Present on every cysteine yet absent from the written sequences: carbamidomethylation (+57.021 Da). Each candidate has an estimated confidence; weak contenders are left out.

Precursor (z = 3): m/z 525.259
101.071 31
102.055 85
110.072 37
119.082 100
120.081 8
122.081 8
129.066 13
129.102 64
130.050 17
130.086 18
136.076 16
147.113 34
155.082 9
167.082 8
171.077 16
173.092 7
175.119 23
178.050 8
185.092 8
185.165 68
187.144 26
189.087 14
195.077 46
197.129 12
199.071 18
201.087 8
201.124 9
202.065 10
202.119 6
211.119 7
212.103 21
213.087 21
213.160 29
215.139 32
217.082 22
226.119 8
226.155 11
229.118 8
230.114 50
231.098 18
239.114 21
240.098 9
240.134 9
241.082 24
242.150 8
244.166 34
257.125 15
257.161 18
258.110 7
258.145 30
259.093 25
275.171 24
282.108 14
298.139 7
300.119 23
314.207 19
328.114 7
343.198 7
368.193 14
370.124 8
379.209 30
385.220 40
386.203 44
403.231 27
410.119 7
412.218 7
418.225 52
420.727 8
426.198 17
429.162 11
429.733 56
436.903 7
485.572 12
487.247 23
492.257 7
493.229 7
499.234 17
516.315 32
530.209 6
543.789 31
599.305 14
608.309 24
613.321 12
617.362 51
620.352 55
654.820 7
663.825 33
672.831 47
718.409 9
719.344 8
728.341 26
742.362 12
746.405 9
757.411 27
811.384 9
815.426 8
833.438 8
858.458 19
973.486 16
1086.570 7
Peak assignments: 147.113: y1; 244.166: y2; 620.352: y5; 757.411: y6; 379.209: y6^2+; 858.458: y7; 429.733: y7^2+; 973.486: y8; 487.247: y8^2+; 1086.570: y9; 543.789: y9^2+; 608.309: y10^2+; 672.831: y11^2+; 230.114: b2; 129.102: y1-18; 130.086: y1-17; 226.155: y2-18; 420.727: y7-18^2+; 599.305: y10-18^2+; 663.825: y11-18^2+; 728.341: y12-17^2+; 212.103: b2-18; 213.087: b2-17; 202.119: a2; 101.071: imm(Q); 102.055: imm(E); 110.072: imm(H); 136.076: imm(Y)
Best hit: TQEELDTHGRYPK
Probability correct: 0.99
Other candidates: -
PTMs: none; Molecular formula: C67H104N20O24; Matched intensity: 40%; Measured neutral mass: 1572.755 Da; Residues whose order the peaks leave open: T1-Q2, G9-Y11

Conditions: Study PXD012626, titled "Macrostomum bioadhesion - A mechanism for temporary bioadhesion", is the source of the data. The sample originates from Macrostomum lignano. Sample details: strain: DV1. Protease: trypsin. Fragmentation by HCD; spectra measured on Q Exactive.